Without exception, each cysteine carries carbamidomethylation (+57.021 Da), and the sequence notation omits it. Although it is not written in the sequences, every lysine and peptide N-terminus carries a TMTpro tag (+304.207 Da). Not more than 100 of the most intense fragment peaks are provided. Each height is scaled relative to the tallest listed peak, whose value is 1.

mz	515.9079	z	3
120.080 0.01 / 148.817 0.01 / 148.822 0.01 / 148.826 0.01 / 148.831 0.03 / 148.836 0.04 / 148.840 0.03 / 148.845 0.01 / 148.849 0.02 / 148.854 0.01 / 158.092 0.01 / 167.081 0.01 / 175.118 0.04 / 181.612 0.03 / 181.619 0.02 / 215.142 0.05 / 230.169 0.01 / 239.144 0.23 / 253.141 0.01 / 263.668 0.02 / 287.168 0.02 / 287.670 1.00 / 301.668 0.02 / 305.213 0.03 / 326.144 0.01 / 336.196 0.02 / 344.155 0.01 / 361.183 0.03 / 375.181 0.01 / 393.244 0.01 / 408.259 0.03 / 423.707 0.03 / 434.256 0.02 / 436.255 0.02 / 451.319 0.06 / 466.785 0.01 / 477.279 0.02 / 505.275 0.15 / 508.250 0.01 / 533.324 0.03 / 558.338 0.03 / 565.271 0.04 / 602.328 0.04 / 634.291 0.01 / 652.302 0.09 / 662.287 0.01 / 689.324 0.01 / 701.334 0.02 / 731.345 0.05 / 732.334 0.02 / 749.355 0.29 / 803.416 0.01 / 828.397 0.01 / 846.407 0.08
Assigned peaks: 175.12 y1 +R | 361.18 y3 +GE | 508.25 y4 +F | 565.27 y5 +G | 652.30 y6 +S | 749.36 y7 +P | 375.18 y7++ | 846.41 y8 +P | 423.71 y8++ | 436.26 b1 +M | 158.09 y1-NH3 | 344.16 y3-NH3 | 634.29 y6-H2O | 731.35 y7-H2O | 732.33 y7-NH3 | 828.40 y8-H2O | 505.28 b2-H3PO4 | 602.33 b3-H3PO4 | 408.26 a1 | 120.08 imm F | 305.21 intact tag
Proposed peptides:
1. MS[Phospho]PPPSGFGER	0.99
Mods: phosphorylation on S2 | Molecular formula: C58[13C]7H102N15[15N]2O22PS | Theoretical neutral mass: 1544.7019 Da | Precursor error: -0.0 ppm | Explained intensity: 35% | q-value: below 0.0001 | Source protein: Isoform 2 of Ribonucleoprotein PTB-binding 1 (RAVER1, Q8IY67-2) | Protein's organism: Homo sapiens | Neutral mass: 1544.702 Da

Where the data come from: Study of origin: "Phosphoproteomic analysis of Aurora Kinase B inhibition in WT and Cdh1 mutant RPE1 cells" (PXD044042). The sample comes from Homo sapiens. Conditions of this sample: strain: RPE1; material: cells; tmt mix: wild type and Cdh1 mutant, barasertib and untreated. Protease: trypsin. Tandem mass spectra were obtained on Orbitrap Eclipse by means of HCD fragmentation.